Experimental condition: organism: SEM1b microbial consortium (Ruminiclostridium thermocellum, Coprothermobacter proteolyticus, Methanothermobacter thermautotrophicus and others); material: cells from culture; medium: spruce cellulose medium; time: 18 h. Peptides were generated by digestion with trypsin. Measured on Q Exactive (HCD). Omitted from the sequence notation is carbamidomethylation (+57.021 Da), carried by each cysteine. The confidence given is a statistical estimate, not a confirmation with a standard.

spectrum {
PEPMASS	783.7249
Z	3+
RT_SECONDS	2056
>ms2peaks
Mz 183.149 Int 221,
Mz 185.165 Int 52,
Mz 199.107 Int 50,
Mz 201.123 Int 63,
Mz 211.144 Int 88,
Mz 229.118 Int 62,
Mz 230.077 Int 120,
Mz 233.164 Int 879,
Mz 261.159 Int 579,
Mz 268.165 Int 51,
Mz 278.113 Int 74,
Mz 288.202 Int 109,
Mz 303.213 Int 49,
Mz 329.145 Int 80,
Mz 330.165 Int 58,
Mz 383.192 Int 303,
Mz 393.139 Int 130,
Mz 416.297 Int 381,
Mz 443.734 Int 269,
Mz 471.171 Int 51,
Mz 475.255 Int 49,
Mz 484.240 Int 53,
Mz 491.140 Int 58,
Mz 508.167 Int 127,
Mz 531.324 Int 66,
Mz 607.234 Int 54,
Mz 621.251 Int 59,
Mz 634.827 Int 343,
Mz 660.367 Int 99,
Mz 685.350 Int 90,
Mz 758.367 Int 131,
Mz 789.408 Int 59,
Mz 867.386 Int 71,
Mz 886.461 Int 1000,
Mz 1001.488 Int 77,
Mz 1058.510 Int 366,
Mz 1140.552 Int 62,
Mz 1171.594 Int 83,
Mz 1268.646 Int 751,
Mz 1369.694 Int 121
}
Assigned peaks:
internal-PI-CO 183.149
internal-TP 199.107
internal-DL-CO 201.123
internal-PI 211.144
internal-DL 229.118
internal-DN 230.077
a_2 233.164
b_2 261.159
internal-PIG 268.165
internal-NY 278.113
y_2 303.213
internal-VDN 329.145
internal-DLT 330.165
internal-PIGD 383.192
internal-DNY 393.139
y_3 416.297
y_7^2+ 443.734
internal-DPEE 471.171
b_4 475.255
internal-DNYD 508.167
y_4 531.324
y_11^2+ 634.827
y_5 660.367
y_12^2+ 685.350
y_6 789.408
b_7 867.386
y_7 886.461
y_8 1001.488
y_9 1058.510
y_10 1171.594
y_11 1268.646
y_12 1369.694
Possible peptides:
1. FLVDNYDLTPIGDPEEDIRK, almost certain
Mods: none | Calculated monoisotopic mass: 2348.1536 Da | Error: -0.3 ppm | Intensity explained: 92% | Bond coverage: 14 of 19 | Measured neutral mass: 2348.153 Da | Stretches of unproven order: F1-L2, V3-D4, N5-D7, R19-K20